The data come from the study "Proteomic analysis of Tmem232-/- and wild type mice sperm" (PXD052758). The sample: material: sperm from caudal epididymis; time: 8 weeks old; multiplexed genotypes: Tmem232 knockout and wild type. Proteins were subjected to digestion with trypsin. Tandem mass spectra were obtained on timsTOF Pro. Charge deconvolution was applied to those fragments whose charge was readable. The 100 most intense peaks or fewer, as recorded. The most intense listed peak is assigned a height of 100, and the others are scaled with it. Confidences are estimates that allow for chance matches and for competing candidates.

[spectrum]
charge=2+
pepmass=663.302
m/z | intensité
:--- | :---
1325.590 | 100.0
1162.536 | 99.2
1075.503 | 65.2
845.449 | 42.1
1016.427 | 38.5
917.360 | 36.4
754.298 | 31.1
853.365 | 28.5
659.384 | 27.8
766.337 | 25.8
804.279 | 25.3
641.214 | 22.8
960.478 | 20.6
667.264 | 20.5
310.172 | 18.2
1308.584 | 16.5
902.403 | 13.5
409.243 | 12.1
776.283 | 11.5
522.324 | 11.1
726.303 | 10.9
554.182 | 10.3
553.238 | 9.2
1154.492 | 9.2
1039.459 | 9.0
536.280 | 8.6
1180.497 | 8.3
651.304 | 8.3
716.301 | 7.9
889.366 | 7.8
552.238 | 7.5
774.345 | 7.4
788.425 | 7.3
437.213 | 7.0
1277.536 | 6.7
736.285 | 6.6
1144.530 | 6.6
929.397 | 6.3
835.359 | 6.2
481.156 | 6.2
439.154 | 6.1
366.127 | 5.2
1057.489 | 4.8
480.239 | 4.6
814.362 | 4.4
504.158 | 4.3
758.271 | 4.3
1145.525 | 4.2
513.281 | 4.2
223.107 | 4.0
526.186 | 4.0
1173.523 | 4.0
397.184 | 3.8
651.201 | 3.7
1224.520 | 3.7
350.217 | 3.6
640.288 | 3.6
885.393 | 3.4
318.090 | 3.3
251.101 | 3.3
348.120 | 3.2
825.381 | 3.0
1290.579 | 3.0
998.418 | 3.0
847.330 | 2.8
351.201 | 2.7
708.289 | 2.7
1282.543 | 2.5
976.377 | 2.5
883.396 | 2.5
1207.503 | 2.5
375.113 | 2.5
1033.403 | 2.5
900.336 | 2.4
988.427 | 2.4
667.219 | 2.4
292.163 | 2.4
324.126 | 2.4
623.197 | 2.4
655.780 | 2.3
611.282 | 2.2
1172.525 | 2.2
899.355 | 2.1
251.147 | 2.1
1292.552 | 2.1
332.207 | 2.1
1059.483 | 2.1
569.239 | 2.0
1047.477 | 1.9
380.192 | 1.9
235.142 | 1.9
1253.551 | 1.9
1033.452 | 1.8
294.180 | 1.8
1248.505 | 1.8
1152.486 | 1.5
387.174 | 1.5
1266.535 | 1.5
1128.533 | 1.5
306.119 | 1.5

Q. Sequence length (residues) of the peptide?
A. The peptide is 11 residues long.

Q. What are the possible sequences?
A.
1. YSDDGEHLVYK [confident, 99%]

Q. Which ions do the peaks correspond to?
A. 223.107 -> a2 | 251.101 -> b2 | 251.147 -> internal HL | 292.163 -> y2-18 | 306.119 -> internal GEH-18 | 310.172 -> y2 | 318.090 -> internal SDD | 324.126 -> internal GEH | 348.120 -> b3-18 | 350.217 -> internal HLV | 366.127 -> b3 | 375.113 -> internal SDDG | 380.192 -> internal EHL | 409.243 -> y3 | 437.213 -> internal GEHL | 439.154 -> internal DGEH | 481.156 -> b4 | 513.281 -> internal HLVY | 522.324 -> y4 | 659.384 -> y5 | 667.219 -> b6 | 776.283 -> a7 | 788.425 -> y6 | 804.279 -> b7 | 845.449 -> y7 | 889.366 -> a8 | 899.355 -> b8-18 | 917.360 -> b8 | 960.478 -> y8 | 988.427 -> a9 | 998.418 -> b9-18 | 1016.427 -> b9 | 1057.489 -> y9-18 | 1075.503 -> y9 | 1144.530 -> y10-18 | 1145.525 -> y10-18 isotope | 1162.536 -> y10 | 1325.590 -> prec

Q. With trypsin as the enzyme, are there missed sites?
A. There are none.

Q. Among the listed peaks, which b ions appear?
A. b2, b3, b4, b6, b7, b8 and b9.

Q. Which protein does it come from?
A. Disintegrin and metalloproteinase domain-containing protein 7 (Adam7, O35227), residues 147 to 157.

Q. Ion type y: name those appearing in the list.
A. y2, y3, y4, y5, y6, y7, y8, y9 and y10.